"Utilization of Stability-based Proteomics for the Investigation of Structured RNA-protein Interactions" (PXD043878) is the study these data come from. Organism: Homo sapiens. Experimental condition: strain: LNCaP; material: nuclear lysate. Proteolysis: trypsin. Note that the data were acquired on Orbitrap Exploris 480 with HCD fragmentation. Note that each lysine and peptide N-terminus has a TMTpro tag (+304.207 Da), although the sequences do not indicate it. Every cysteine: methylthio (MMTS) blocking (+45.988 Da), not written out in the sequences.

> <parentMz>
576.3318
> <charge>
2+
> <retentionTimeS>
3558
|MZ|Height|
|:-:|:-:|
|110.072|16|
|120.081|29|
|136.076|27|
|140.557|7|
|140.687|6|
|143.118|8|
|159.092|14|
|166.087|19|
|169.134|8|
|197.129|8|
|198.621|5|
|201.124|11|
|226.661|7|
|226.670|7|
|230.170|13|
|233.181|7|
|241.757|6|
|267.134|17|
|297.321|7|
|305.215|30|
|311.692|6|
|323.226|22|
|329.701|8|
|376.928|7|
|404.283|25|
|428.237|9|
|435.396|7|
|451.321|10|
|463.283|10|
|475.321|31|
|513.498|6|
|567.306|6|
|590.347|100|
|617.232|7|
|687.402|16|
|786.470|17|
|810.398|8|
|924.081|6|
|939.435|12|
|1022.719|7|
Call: VADPVVTF, firm, 99%
Modified residues: only the fixed ones
Theoretical neutral mass: 1150.6559 Da
Precursor mass error: -5.9 ppm
Intensity explained: 54%
Cleavages seen: 7 of 7
Source protein: 116 kDa U5 small nuclear ribonucleoprotein component (EFTUD2, Q15029)
Residues: 655-662
Measured neutral mass: 1150.649 Da
Termini: one end was not made by the enzyme
Order not fixed by the main ion series: none
Marked peaks: imm. F 120.081; y1 166.087; int. PV-CO 169.134; int. PV 197.129; int. VT 201.124; y2 267.134; intact tag 305.215; b1 404.283; b2 475.321; b3 590.347; b4 687.402; b5 786.470